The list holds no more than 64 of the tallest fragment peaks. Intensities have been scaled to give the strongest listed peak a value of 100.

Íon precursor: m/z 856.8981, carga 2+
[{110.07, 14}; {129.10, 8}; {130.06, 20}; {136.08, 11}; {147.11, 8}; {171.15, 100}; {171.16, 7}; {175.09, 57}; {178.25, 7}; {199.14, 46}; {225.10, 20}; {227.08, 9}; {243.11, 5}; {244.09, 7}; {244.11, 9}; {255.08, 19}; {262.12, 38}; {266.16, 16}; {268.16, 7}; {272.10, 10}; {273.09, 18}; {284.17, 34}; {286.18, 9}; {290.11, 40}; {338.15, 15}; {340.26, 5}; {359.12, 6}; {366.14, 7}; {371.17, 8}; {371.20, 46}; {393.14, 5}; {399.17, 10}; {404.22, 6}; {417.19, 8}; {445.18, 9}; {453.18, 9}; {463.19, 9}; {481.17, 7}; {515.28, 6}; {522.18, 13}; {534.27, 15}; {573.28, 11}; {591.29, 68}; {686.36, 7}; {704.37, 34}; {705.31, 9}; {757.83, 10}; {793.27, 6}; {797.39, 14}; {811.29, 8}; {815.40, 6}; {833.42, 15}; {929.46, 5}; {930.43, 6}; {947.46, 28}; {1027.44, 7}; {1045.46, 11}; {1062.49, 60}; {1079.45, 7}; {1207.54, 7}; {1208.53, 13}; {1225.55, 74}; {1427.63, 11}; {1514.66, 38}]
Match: VVSW[+15.9949]YDNEIGYSHK
P(correct): 90%
Molecular formula: C78H109N19O25; Error: -1.5 ppm; Backbone bonds with an ion: 12 of 13; Residues the ladder does not order: none
Fragment ions: immonium H at 110.07, y1-H2O at 129.10, immonium Y at 136.08, y1 at 147.11, a2 at 171.15, b2 at 199.14, internal SH at 225.10, internal NE at 244.09, internal SW[+15.9949]-CO at 262.12, y2-H2O at 266.16, b3-H2O at 268.16, internal SW[+15.9949]-H2O at 272.10, y2 at 284.17, b3 at 286.18, internal SW[+15.9949] at 290.11, internal W[+15.9949]Y-CO at 338.15, internal DNE at 359.12, internal W[+15.9949]Y at 366.14, y3 at 371.20, internal YDN at 393.14, internal GYSH at 445.18, internal SW[+15.9949]Y at 453.18, internal W[+15.9949]YD at 481.17, internal YDNE at 522.18, y4 at 534.27, y5-H2O at 573.28, y5 at 591.29, y6-H2O at 686.36, y6 at 704.37, y11-H2O^2 at 705.31, y12^2 at 757.83, y7-H2O at 815.40, y7 at 833.42, y8-H2O at 929.46, y8-NH3 at 930.43, y8 at 947.46, y9-NH3 at 1045.46, y9 at 1062.49, y10-H2O at 1207.54, y10-NH3 at 1208.53, y10 at 1225.55, y11 at 1427.63, y12 at 1514.66

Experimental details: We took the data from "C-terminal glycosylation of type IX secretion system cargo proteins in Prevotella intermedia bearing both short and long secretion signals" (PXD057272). Organism: Prevotella intermedia ATCC 25611 = DSM 20706. Sample details: strain: ATCC 25611; medium: brain-heart infusion and tryptic soy broth with hemin, vitamin K and cysteine; time: 24 h growth. The proteins underwent trypsin digestion. Run on Orbitrap Fusion Lumos.